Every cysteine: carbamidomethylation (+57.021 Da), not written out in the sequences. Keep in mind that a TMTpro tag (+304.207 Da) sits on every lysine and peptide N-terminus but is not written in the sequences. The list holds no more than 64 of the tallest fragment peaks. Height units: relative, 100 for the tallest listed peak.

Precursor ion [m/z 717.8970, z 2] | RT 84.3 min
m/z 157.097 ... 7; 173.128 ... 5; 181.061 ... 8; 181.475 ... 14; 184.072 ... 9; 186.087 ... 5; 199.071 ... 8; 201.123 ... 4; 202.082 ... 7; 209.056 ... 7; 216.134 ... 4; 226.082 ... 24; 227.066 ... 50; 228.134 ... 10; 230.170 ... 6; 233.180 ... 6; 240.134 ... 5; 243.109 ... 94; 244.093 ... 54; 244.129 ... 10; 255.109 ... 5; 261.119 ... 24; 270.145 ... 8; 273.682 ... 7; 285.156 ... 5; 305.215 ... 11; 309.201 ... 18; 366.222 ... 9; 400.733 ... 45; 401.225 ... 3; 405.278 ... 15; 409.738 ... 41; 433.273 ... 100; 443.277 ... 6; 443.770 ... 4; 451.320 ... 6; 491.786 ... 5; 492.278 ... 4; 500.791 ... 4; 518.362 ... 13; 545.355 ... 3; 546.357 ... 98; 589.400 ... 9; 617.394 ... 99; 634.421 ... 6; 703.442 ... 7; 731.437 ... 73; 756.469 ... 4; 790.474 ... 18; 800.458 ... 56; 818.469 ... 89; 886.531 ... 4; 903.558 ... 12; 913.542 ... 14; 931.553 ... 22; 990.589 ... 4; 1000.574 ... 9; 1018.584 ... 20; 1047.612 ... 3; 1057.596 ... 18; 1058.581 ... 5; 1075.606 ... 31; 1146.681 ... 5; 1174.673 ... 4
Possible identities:
1. QLANSLSGVQN [0.99]
Calculated monoisotopic mass: 1433.7799 Da
Precursor mass error: -0.3 ppm
Bond coverage: 9 of 10
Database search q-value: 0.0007
Neutral mass: 1433.779 Da
Specificity: one end was not made by the enzyme
Order not shown by the fragments: Q10-N11
Matched peaks: 433.273 is b1 | 617.394 is b3 | 546.357 is b2 | 243.109 is y2-H2O | 818.469 is b5 | 731.437 is b4 | 800.458 is b5-H2O | 244.093 is y2-NH3 | 1075.606 is b8 | 261.119 is y2 | 931.553 is b6 | 1018.584 is b7 | 1057.596 is b8-H2O | 790.474 is a5 | 405.278 is a1 | 913.542 is b6-H2O | 518.362 is a2 | 903.558 is a6 | 305.215 is cleaved tag | 228.134 is int VQ | 244.129 is int SGV | 184.072 is int NS-H2O | 1000.574 is b7-H2O | 589.400 is a3 | 703.442 is a4 | 202.082 is int NS | 157.097 is int GV | 1146.681 is a9 | 173.128 is int SL-CO | 1058.581 is b8-NH3 | 285.156 is int GVQ | 186.087 is int AN | 201.123 is int SL | 990.589 is a7 | 1174.673 is b9 | 1047.612 is a8

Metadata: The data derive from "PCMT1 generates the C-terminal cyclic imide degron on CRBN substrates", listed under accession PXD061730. Organisms in this study: Homo sapiens and Mus musculus. Conditions of this sample: run type: fraction series; material: hippocampus; tmt channels: wild type and Crbn knockout mice (4 each); fraction: 7. Proteins were cut into peptides with trypsin. How were the spectra acquired? On Orbitrap Eclipse, using HCD.